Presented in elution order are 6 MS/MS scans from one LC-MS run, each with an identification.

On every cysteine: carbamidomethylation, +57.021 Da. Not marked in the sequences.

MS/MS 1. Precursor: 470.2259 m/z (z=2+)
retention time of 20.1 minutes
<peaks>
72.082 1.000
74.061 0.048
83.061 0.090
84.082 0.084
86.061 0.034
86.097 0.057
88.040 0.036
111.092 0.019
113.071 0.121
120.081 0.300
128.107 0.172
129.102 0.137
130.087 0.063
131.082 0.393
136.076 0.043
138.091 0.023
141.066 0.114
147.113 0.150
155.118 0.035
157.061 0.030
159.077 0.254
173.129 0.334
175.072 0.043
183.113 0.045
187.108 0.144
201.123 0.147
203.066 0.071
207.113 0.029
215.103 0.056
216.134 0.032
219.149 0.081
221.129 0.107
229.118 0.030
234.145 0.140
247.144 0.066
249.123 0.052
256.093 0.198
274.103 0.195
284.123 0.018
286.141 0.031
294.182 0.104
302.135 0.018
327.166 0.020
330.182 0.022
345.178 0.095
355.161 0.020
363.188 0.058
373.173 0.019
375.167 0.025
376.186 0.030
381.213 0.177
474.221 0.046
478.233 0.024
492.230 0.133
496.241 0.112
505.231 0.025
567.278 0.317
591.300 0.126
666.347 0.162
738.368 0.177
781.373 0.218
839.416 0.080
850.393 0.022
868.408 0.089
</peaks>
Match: ASDVADSFK
Estimated confidence: very high
Calculated mass: 938.4345 Da
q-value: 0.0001
Measured neutral mass: 938.437 Da
Labelled peaks: imm V at 72.082 | a2 at 131.082 | y5 at 567.278 | imm F at 120.081 | b2 at 159.077 | y7 at 781.373 | b3-H2O at 256.093 | b3 at 274.103 | y3 at 381.213 | y6 at 666.347 | y1 at 147.113 | int(DV-CO) at 187.108 | y1-H2O at 129.102 | b2-H2O at 141.066 | y4 at 496.241 | y2 at 294.182 | a4 at 345.178 | y8 at 868.408 | imm K-NH3 at 84.082 | int(SD) at 203.066 | y1-NH3 at 130.087 | int(DV) at 215.103 | int(SD-CO) at 175.072 | imm D at 88.040 | int(DVA) at 286.141 | y4-H2O at 478.233 | y8-H2O at 850.393 | b4-H2O at 355.161 | b4 at 373.173 | int(SDV-H2O) at 284.123 | int(SDV) at 302.135
Another precursor seems to contribute: VTFVEESK, charge 2, m/z 469.75; its peaks: b2 at 201.123 | y2 at 234.145 | y3 at 363.188 | y4 at 492.230 | y5 at 591.300 | y6 at 738.368 | y7 at 839.416

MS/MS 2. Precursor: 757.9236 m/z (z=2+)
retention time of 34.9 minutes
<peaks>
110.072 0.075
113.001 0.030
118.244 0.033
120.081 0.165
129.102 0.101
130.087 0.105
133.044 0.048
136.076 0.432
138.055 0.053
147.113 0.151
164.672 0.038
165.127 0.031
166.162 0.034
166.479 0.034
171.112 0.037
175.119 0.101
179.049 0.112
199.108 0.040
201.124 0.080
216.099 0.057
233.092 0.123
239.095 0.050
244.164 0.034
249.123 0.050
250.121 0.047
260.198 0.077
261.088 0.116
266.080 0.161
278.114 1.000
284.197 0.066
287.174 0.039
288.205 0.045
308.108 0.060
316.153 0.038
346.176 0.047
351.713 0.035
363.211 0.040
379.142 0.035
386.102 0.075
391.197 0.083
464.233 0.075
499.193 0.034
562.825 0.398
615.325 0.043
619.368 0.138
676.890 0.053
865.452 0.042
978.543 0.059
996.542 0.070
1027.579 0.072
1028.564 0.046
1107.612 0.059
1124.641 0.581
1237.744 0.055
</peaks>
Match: YNLPTGVRPEQIK
Estimated confidence: high
Calculated mass: 1513.8253 Da
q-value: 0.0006
Measured neutral mass: 1513.833 Da
Labelled peaks: b2 at 278.114 | y10 at 1124.641 | imm Y at 136.076 | y10++ at 562.825 | y1 at 147.113 | y11++ at 619.368 | b2-NH3 at 261.088 | y1-NH3 at 130.087 | y1-H2O at 129.102 | b3 at 391.197 | y2 at 260.198 | y10-NH3 at 1107.612 | a2 at 250.121 | int(PT) at 199.108 | int(PT-CO) at 171.112

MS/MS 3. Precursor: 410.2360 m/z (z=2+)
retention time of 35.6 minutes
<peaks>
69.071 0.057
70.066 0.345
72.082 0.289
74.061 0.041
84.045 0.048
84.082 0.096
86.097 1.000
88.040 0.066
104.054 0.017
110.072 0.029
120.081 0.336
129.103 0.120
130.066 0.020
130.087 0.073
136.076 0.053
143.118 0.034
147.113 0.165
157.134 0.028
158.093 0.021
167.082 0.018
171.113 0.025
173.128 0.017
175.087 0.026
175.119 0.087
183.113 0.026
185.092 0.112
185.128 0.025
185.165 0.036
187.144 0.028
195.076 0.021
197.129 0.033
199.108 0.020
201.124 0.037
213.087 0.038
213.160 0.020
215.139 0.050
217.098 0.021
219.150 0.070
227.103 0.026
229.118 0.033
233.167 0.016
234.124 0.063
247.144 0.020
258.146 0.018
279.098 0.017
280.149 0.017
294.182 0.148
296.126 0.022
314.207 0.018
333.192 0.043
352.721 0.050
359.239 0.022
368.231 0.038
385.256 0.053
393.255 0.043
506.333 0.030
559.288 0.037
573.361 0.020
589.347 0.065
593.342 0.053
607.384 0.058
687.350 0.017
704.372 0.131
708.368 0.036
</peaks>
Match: DPTLVFK
Estimated confidence: very high
Calculated mass: 818.4538 Da
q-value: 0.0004
Measured neutral mass: 818.457 Da
Labelled peaks: imm L/I at 86.097 | imm P at 70.066 | imm F at 120.081 | imm V at 72.082 | y1 at 147.113 | y2 at 294.182 | y1-H2O at 129.103 | a2 at 185.092 | imm K-NH3 at 84.082 | y1-NH3 at 130.087 | int(VF-CO) at 219.150 | a1 at 88.040 | y5 at 607.384 | int(TL) at 215.139 | y6++ at 352.721 | y3 at 393.255 | imm T at 74.061 | b2 at 213.087 | int(LV-CO) at 185.165 | int(TL-H2O) at 197.129 | y4 at 506.333 | int(TL-CO) at 187.144 | int(PT-CO) at 171.113 | b3-H2O at 296.126 | b2-H2O at 195.076 | int(VF) at 247.144 | int(LV) at 213.160 | int(PT) at 199.108 | int(TLV) at 314.207

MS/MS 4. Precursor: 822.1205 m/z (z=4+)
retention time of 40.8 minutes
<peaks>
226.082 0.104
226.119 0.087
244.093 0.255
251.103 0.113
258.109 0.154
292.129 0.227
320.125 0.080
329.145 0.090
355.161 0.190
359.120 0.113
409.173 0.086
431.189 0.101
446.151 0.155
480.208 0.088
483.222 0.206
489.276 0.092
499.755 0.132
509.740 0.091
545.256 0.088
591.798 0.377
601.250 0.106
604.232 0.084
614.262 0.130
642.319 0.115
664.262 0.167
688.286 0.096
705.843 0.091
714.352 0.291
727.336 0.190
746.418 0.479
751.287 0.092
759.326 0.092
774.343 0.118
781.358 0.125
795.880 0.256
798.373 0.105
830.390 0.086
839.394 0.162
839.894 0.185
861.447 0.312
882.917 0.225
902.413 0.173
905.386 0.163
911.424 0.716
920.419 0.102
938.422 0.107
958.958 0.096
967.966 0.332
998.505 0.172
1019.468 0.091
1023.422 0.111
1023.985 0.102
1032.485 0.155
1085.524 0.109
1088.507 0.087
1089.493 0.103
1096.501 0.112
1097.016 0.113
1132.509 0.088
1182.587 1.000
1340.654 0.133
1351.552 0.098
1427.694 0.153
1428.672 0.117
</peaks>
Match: NEDSFASSGQAQELGSSYSGTPSHDGTVNSLR
Estimated confidence: very high
Calculated mass: 3284.4454 Da
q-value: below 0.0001
Measured neutral mass: 3284.453 Da
Labelled peaks: y11 at 1182.587 | y18++ at 911.424 | y7 at 746.418 | y11++ at 591.798 | y19++ at 967.966 | y8 at 861.447 | y14++ at 714.352 | y15++ at 795.880 | b2 at 244.093 | y17++ at 882.917 | y16++ M+1 at 839.894 | y18-H2O++ at 902.413 | y9 at 998.505 | b6 at 664.262 | y16++ at 839.394 | b4 at 446.151 | y20++ at 1032.485 | int(QE) at 258.109 | y14 at 1427.694 | y13 at 1340.654 | y9++ at 499.755 | y12++ at 642.319 | int(SY) at 251.103 | b3 at 359.120 | y21++ at 1096.501 | y10 at 1085.524 | b2-H2O at 226.082 | y20-NH3++ at 1023.985 | b13 at 1351.552 | y19-H2O++ at 958.958 | b7 at 751.287 | y4 at 489.276 | y14-NH3++ at 705.843 | int(AQE) at 329.145 | int(YSGT) at 409.173 | y16-H2O++ at 830.390

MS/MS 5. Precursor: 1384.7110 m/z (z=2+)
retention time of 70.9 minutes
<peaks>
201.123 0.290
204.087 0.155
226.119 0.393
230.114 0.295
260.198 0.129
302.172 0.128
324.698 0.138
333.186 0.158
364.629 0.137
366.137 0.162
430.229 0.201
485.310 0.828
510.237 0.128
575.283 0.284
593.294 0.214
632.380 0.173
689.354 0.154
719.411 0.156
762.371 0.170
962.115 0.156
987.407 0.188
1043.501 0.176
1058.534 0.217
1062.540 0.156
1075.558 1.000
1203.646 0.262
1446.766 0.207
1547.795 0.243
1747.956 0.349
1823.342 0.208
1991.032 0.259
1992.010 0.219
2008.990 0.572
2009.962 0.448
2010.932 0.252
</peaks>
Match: TVTQYWNESLTELKPQMSFPQLK
Estimated confidence: high
Calculated mass: 2767.3891 Da
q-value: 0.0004
Measured neutral mass: 2767.407 Da
Labelled peaks: y9 at 1075.558 | y4 at 485.310 | int(PQ) at 226.119 | int(TQ) at 230.114 | b2 at 201.123 | b5-H2O at 575.283 | y10 at 1203.646 | y9-NH3 at 1058.534 | b5 at 593.294 | b4 at 430.229 | y5 at 632.380 | y6 at 719.411 | y2 at 260.198 | b3 at 302.172

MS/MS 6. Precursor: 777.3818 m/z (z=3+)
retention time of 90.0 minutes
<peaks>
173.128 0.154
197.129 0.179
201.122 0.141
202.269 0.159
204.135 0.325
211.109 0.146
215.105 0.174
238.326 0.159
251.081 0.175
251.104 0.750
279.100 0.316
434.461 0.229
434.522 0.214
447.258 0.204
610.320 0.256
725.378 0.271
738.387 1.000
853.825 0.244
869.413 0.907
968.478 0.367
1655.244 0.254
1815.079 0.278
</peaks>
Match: DYVDGVGDTLDLVVMGAYSGVGK
Estimated confidence: high
Calculated mass: 2329.1148 Da
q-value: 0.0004
Measured neutral mass: 2329.124 Da
Labelled peaks: y8 at 738.387 | y9 at 869.413 | a2 at 251.104 | y10 at 968.478 | y2 at 204.135 | b2 at 279.100 | y6 at 610.320 | y5 at 447.258 | int(VD) at 215.105

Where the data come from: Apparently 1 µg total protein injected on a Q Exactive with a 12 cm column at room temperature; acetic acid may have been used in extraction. Digestion of the proteins employed trypsin. Note that fragmentation was by HCD.